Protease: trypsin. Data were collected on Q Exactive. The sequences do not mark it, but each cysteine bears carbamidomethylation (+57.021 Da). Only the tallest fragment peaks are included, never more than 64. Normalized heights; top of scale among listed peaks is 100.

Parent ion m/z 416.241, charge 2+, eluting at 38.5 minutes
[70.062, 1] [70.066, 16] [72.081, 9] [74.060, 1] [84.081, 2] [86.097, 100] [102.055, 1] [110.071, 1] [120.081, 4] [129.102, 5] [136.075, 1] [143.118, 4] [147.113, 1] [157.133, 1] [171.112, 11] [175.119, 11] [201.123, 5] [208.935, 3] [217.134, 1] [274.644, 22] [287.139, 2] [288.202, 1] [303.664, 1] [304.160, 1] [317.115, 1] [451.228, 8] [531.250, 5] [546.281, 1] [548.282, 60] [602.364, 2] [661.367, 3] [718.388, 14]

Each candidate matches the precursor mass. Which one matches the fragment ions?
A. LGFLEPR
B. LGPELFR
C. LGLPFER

Answer: C (LGLPFER). Tally of matched b and y ions: 4 for A, 4 for B and 8 for C.

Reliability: 98%
Peak annotations:
- immonium P, 70.066
- immonium L/I, 86.097
- immonium E, 102.055
- immonium F, 120.081
- a_2, 143.118
- b_2, 171.112
- y_1, 175.119
- y_4 2+, 274.644
- y_2, 304.160
- y_3, 451.228
- y_4-NH3, 531.250
- y_4, 548.282
- y_5, 661.367
- y_6, 718.388